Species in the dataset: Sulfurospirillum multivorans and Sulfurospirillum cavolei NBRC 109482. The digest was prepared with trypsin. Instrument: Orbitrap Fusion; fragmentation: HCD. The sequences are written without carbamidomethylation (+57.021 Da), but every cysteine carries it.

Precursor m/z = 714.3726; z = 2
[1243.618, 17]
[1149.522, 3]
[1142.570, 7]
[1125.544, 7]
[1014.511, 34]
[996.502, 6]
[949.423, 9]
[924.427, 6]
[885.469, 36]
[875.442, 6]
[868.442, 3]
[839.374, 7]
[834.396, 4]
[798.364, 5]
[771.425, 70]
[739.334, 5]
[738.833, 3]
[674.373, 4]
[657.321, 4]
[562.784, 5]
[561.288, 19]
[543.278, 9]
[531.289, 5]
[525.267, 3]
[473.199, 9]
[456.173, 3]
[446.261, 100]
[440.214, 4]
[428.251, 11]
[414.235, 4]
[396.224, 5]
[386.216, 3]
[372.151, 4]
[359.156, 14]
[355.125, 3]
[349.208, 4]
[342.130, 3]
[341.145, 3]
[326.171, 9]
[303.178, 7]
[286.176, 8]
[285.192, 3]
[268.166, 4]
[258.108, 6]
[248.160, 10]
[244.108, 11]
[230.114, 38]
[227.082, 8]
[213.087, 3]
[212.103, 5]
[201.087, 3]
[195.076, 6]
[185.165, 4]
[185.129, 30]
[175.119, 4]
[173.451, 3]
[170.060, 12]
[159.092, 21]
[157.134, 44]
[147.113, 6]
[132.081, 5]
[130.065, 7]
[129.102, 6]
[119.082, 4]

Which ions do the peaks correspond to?
y1+ 147.113
y2+ 248.160
y3+ 349.208
y4+ 446.261
y5+ 561.288
y6+ 674.373
y7+ 771.425
y7++ 386.216
y8+ 885.469
y9+ 1014.511
y10+ 1142.570
y11+ 1243.618
b2+ 185.129
b3+ 286.176
b4+ 414.235
b5+ 543.278
b6+ 657.321
y1-H2O+ 129.102
y4-H2O+ 428.251
y8-NH3+ 868.442
y9-H2O+ 996.502
y10-NH3+ 1125.544
y10-H2O++ 562.784
b3-H2O+ 268.166
b4-H2O+ 396.224
b5-H2O+ 525.267
a2+ 157.134
int. NP 212.103
int. DP 213.087
int. TQ 230.114
int. QE 258.108
int. PLD 326.171
int. ENP 341.145
int. TQE 359.156
int. QEN 372.151
int. NPLD 440.214
int. TQEN 473.199

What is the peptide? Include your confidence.
AITQENPLDPTTK, confident, 99%

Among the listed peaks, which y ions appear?
y1, y2, y3, y4, y5, y6, y7, y8, y9, y10 and y11.